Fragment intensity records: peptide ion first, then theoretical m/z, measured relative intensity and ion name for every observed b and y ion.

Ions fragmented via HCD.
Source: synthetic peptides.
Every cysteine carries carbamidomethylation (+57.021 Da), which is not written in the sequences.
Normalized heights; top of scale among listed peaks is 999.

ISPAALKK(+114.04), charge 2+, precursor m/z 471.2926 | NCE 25
Peak: 201.12 / 70 b2
Peak: 261.16 / 10 y1
Peak: 371.23 / 999 y6^2
Peak: 389.25 / 10 y2
Peak: 414.75 / 110 y7^2
Peak: 502.33 / 20 y3
Peak: 573.37 / 60 y4
Peak: 644.41 / 50 y5
Peak: 741.46 / 180 y6
Peak: 828.49 / 30 y7

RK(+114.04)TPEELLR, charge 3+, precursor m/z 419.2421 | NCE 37
Peak: 175.12 / 669 y1
Peak: 200.13 / 50 b2^2
Peak: 201.15 / 20 y3^2
Peak: 250.65 / 30 b3^2
Peak: 288.20 / 360 y2
Peak: 299.18 / 40 b4^2
Peak: 363.70 / 20 b5^2
Peak: 378.72 / 90 y6^2
Peak: 399.25 / 290 b2
Peak: 401.29 / 559 y3
Peak: 500.29 / 310 b3
Peak: 530.33 / 999 y4
Peak: 550.31 / 10 y8^2
Peak: 659.37 / 579 y5
Peak: 726.39 / 70 b5
Peak: 756.43 / 350 y6
Peak: 855.43 / 40 b6
Peak: 857.47 / 20 y7

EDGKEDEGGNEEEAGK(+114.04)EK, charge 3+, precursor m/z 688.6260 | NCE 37
Peak: 147.11 / 80 y1
Peak: 245.08 / 110 b2
Peak: 259.65 / 10 y3^2
Peak: 276.16 / 170 y2
Peak: 302.10 / 20 b3
Peak: 323.68 / 30 y5^2
Peak: 430.19 / 100 b4
Peak: 516.20 / 20 b10^2
Peak: 518.29 / 280 y3
Peak: 559.24 / 80 b5
Peak: 575.31 / 839 y4
Peak: 580.72 / 30 b11^2
Peak: 646.35 / 999 y5
Peak: 674.26 / 130 b6
Peak: 775.39 / 689 y6
Peak: 803.31 / 90 b7
Peak: 860.33 / 20 b8
Peak: 904.44 / 440 y7
Peak: 917.35 / 130 b9
Peak: 1031.39 / 140 b10
Peak: 1033.48 / 110 y8
Peak: 1147.52 / 20 y9
Peak: 1160.43 / 50 b11
Peak: 1289.48 / 20 b12

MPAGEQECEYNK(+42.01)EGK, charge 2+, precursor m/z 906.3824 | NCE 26
Peak: 147.11 / 40 y1
Peak: 204.13 / 200 y2
Peak: 229.10 / 90 b2
Peak: 300.14 / 210 b3
Peak: 333.18 / 130 y3
Peak: 357.16 / 50 b4
Peak: 486.20 / 150 b5
Peak: 503.28 / 100 y4
Peak: 614.26 / 90 b6
Peak: 617.33 / 150 y5
Peak: 663.79 / 10 y10^2
Peak: 740.30 / 80 b12^2
Peak: 743.30 / 120 b7
Peak: 756.82 / 10 y12^2
Peak: 780.39 / 120 y6
Peak: 792.34 / 60 y13^2
Peak: 840.86 / 999 y14^2
Peak: 903.33 / 30 b8
Peak: 909.43 / 70 y7
Peak: 1032.38 / 80 b9
Peak: 1069.46 / 210 y8
Peak: 1195.44 / 80 b10
Peak: 1198.50 / 230 y9
Peak: 1326.56 / 230 y10
Peak: 1455.61 / 50 y11
Peak: 1479.59 / 60 b12
Peak: 1512.63 / 210 y12
Peak: 1583.66 / 140 y13
Peak: 1608.63 / 60 b13

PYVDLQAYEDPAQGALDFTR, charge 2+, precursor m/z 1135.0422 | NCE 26
Peak: 175.12 / 90 y1
Peak: 261.12 / 180 b2
Peak: 276.17 / 30 y2
Peak: 360.19 / 170 b3
Peak: 423.24 / 180 y3
Peak: 475.22 / 390 b4
Peak: 538.26 / 170 y4
Peak: 588.30 / 260 b5
Peak: 651.35 / 110 y5
Peak: 716.36 / 370 b6
Peak: 722.38 / 40 y6
Peak: 779.40 / 300 y7
Peak: 787.40 / 310 b7
Peak: 897.94 / 30 y16^2
Peak: 907.46 / 130 y8
Peak: 950.46 / 230 b8
Peak: 978.50 / 30 y9
Peak: 1004.98 / 100 y18^2
Peak: 1075.55 / 999 y10
Peak: 1079.50 / 240 b9
Peak: 1190.58 / 460 y11
Peak: 1194.53 / 440 b10
Peak: 1319.62 / 350 y12
Peak: 1482.69 / 340 y13
Peak: 1553.72 / 230 y14
Peak: 1681.78 / 70 y15

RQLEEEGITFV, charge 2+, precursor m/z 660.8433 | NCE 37
Peak: 118.09 / 50 y1
Peak: 265.15 / 320 y2
Peak: 285.17 / 30 b2
Peak: 366.20 / 20 y3
Peak: 398.25 / 60 b3
Peak: 527.29 / 170 b4
Peak: 528.77 / 40 b9^2
Peak: 656.34 / 220 b5
Peak: 785.38 / 270 b6
Peak: 842.40 / 999 b7
Peak: 955.48 / 220 b8
Peak: 1056.53 / 190 b9

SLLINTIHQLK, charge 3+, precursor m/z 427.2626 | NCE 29
Peak: 147.11 / 220 y1
Peak: 201.12 / 509 b2
Peak: 260.20 / 70 y2
Peak: 314.21 / 50 b3
Peak: 388.26 / 170 y3
Peak: 427.25 / 330 y7^2
Peak: 483.79 / 300 y8^2
Peak: 525.31 / 579 y4
Peak: 540.33 / 200 y9^2
Peak: 541.33 / 190 b5
Peak: 638.40 / 240 y5
Peak: 739.45 / 340 y6
Peak: 853.49 / 999 y7
Peak: 966.57 / 110 y8

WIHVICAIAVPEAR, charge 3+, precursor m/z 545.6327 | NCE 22
Peak: 236.63 / 230 y4^2
Peak: 246.16 / 50 y2
Peak: 286.16 / 50 y5^2
Peak: 378.22 / 20 y7^2
Peak: 405.21 / 40 b6^2
Peak: 440.73 / 210 b7^2
Peak: 472.25 / 999 y4
Peak: 497.27 / 220 b8^2
Peak: 532.79 / 380 b9^2
Peak: 536.30 / 10 b4
Peak: 571.32 / 230 y5
Peak: 582.32 / 50 b10^2
Peak: 642.36 / 609 y6
Peak: 649.38 / 30 b5
Peak: 755.44 / 60 y7
Peak: 809.41 / 30 b6
Peak: 826.48 / 20 y8
Peak: 880.45 / 360 b7
Peak: 993.53 / 100 b8
Peak: 1064.57 / 250 b9
Peak: 1163.64 / 40 b10

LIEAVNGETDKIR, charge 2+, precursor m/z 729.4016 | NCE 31
Peak: 175.12 / 143 y1
Peak: 227.18 / 612 b2
Peak: 288.20 / 71 y2
Peak: 356.22 / 347 b3
Peak: 409.72 / 10 y7^2
Peak: 416.30 / 224 y3
Peak: 427.26 / 377 b4
Peak: 466.74 / 112 y8^2
Peak: 516.28 / 122 y9^2
Peak: 526.32 / 71 b5
Peak: 531.32 / 41 y4
Peak: 551.80 / 204 y10^2
Peak: 616.32 / 449 y11^2
Peak: 632.37 / 133 y5
Peak: 640.37 / 20 b6
Peak: 672.86 / 153 y12^2
Peak: 761.42 / 82 y6
Peak: 818.44 / 438 y7
Peak: 826.43 / 10 b8
Peak: 932.48 / 999 y8
Peak: 1031.55 / 449 y9
Peak: 1042.51 / 20 b10
Peak: 1102.59 / 377 y10
Peak: 1231.63 / 530 y11
Peak: 1344.71 / 10 y12

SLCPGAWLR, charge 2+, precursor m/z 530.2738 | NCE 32
Peak: 175.12 / 60 y1
Peak: 201.12 / 130 b2
Peak: 288.20 / 30 y2
Peak: 350.20 / 140 y6^2
Peak: 361.15 / 90 b3
Peak: 430.22 / 210 y7^2
Peak: 474.28 / 60 y3
Peak: 545.32 / 30 y4
Peak: 602.34 / 130 y5
Peak: 699.39 / 999 y6
Peak: 859.42 / 260 y7

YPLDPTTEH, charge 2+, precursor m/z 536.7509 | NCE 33
Peak: 156.08 / 500 y1
Peak: 261.12 / 190 b2
Peak: 285.12 / 90 y2
Peak: 292.64 / 60 y5^2
Peak: 374.21 / 40 b3
Peak: 386.17 / 120 y3
Peak: 455.22 / 639 y8^2
Peak: 487.21 / 80 y4
Peak: 489.23 / 210 b4
Peak: 584.27 / 999 y5
Peak: 699.29 / 470 y6
Peak: 812.38 / 350 y7
Peak: 909.43 / 140 y8

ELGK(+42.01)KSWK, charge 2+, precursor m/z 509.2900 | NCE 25
Peak: 147.11 / 310 y1
Peak: 243.13 / 260 b2
Peak: 333.19 / 130 y2
Peak: 359.72 / 40 y5^2
Peak: 388.23 / 539 y6^2
Peak: 420.22 / 270 y3
Peak: 444.77 / 699 y7^2
Peak: 470.26 / 70 b4
Peak: 548.32 / 300 y4
Peak: 598.36 / 20 b5
Peak: 685.39 / 40 b6
Peak: 718.42 / 70 y5
Peak: 775.45 / 999 y6
Peak: 871.47 / 160 b7
Peak: 888.53 / 30 y7

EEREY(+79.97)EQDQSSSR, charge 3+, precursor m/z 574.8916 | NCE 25
Peak: 175.12 / 30 y1
Peak: 218.61 / 10 y4^2
Peak: 259.09 / 30 b2
Peak: 262.15 / 80 y2
Peak: 282.64 / 90 y5^2
Peak: 340.15 / 70 y6^2
Peak: 349.18 / 360 y3
Peak: 394.14 / 40 b5^2
Peak: 404.18 / 70 y7^2
Peak: 415.19 / 20 b3
Peak: 436.22 / 999 y4
Peak: 458.66 / 110 b6^2
Peak: 522.69 / 160 b7^2
Peak: 544.24 / 40 b4
Peak: 564.27 / 500 y5
Peak: 580.20 / 280 b8^2
Peak: 644.23 / 80 b9^2
Peak: 679.30 / 549 y6
Peak: 687.75 / 40 b10^2
Peak: 732.79 / 50 y11^2
Peak: 787.27 / 90 b5
Peak: 807.36 / 90 y7
Peak: 916.31 / 200 b6
Peak: 936.40 / 10 y8
Peak: 1044.37 / 90 b7
Peak: 1159.39 / 70 b8

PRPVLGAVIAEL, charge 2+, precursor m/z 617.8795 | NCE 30
Peak: 132.10 / 90 y1
Peak: 254.16 / 70 b2
Peak: 261.14 / 100 y2
Peak: 332.18 / 110 y3
Peak: 346.22 / 170 b7^2
Peak: 395.75 / 629 b8^2
Peak: 445.27 / 30 y4
Peak: 450.28 / 30 b4
Peak: 452.29 / 410 b9^2
Peak: 487.81 / 240 b10^2
Peak: 552.33 / 160 b11^2
Peak: 563.37 / 60 b5
Peak: 620.39 / 30 b6
Peak: 691.42 / 350 b7
Peak: 790.49 / 999 b8
Peak: 903.58 / 519 b9
Peak: 974.61 / 430 b10
Peak: 1103.66 / 160 b11